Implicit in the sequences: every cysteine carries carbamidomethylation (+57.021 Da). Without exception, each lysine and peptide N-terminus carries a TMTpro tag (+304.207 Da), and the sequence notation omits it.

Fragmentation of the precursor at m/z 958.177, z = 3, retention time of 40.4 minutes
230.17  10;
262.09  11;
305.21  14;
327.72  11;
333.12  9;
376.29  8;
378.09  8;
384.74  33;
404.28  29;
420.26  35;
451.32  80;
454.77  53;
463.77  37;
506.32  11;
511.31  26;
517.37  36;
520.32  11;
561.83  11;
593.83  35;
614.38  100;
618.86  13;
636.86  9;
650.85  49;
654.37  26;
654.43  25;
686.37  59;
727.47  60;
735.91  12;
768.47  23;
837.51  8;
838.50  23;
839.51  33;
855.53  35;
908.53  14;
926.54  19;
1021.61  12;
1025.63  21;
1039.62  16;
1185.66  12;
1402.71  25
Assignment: VIHNASIM[Oxidation]NAVGCCGLQLYK - 99%
Calculated monoisotopic mass: 2871.5055 Da
Explained intensity: 92%
Bond coverage: 17 of 19
Protein match: Diphthine methyl ester synthase (DPH5, Q9H2P9)
Protein's organism: Homo sapiens
Marked peaks:
262.09,internal M[Oxidation]N
305.21,intact tag
327.72,b3++
333.12,internal M[Oxidation]NA
376.29,a1
378.09,internal GCC
384.74,b4++
404.28,b1
420.26,b5++
451.32,y1
454.77,b6-H2O++
463.77,b6++
511.31,b7-H2O++
517.37,b2
520.32,b7++
593.83,b8++
614.38,y2
650.85,b9++
654.43,b3
686.37,b10++
727.47,y3
735.91,b11++
768.47,b4
837.51,y4-H2O
838.50,y4-NH3
839.51,b5
855.53,y4
908.53,b6-H2O
926.54,b6
1021.61,b7-H2O
1025.63,y6
1039.62,b7
1185.66,y7
1402.71,y9

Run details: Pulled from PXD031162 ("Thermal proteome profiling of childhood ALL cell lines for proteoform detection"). The sample derives from Homo sapiens. The sample: material: cells; health: childhood B cell precursor acute lymphoblastic leukemia; extract: soluble protein after heat treatment; fraction: 56. Enzymatic digestion was performed using trypsin. Fragmentation by HCD; spectra measured on Q Exactive HF.